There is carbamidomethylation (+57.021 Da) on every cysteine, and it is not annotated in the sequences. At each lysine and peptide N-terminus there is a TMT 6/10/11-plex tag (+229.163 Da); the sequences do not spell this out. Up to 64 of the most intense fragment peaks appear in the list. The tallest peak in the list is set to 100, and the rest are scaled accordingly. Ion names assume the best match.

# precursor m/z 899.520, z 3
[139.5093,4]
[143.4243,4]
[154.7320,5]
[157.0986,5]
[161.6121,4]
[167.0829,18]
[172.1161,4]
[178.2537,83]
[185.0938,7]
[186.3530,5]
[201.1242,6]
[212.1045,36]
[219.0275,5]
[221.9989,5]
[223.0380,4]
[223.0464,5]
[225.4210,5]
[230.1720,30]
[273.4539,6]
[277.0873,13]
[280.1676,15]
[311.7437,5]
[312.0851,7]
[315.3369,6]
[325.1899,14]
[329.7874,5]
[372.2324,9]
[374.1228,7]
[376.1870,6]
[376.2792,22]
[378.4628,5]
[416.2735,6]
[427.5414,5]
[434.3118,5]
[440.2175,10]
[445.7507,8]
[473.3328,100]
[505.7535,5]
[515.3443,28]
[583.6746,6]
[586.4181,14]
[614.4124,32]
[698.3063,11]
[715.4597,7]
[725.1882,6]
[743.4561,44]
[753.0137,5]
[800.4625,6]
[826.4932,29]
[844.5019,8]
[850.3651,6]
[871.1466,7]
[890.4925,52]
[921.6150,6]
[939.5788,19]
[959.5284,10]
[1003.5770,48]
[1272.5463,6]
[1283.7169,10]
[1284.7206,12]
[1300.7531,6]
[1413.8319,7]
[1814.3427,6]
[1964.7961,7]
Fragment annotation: 376.28 y1 +K, 473.33 y2 +P, 586.42 y3 +I, 715.46 y4 +E, 844.50 y5 +E, 959.53 y6 +D, 1283.72 y9 +PNI, 416.27 b2 +VS, 515.34 b3 +V, 614.41 b4 +V, 743.46 b5 +E, 890.49 b6 +M[Oxidation], 1003.58 b7 +L, 1300.75 b10 +PSL, 1413.83 b11 +L, 826.49 y5-H2O, 939.58 b7-CH4SO, 157.10 internal PS-CO, 167.08 internal PS-H2O, 185.09 internal PS, 201.12 internal SL, 212.10 internal PN, 277.09 internal EM[Oxidation], 325.19 internal LPN, 374.12 internal DEE, 440.22 internal PNID, 698.31 internal PNIDEE, 230.17 tag ion, 1284.72 y9 isotope
Peptide candidates:
1) VSVVEM[Oxidation]LPSLLPNIDEEIPK (99%)
Modified residues: oxidation on M6; Elemental formula: C116[13C]8H208N24[15N]2O37S; Calculated monoisotopic mass: 2695.5124 Da; Protein: Dihydrolipoyl dehydrogenase (Dhaf_4074, B8FT67); Taxon: Desulfitobacterium hafniense; Neutral mass: 2695.538 Da; Residues whose order the peaks leave open: V1-S2, P8-L10, P12-I14

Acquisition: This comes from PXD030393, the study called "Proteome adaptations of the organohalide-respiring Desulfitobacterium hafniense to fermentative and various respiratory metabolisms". Sampled organism(s): Desulfitobacterium hafniense DCB-2. Conditions of this sample: strain: DCB-2; material: cells; extract: OFF-Gel peptide fraction; fraction: 01. The proteins had been digested by trypsin. The spectra come from Orbitrap Fusion Lumos, and fragmentation was by HCD.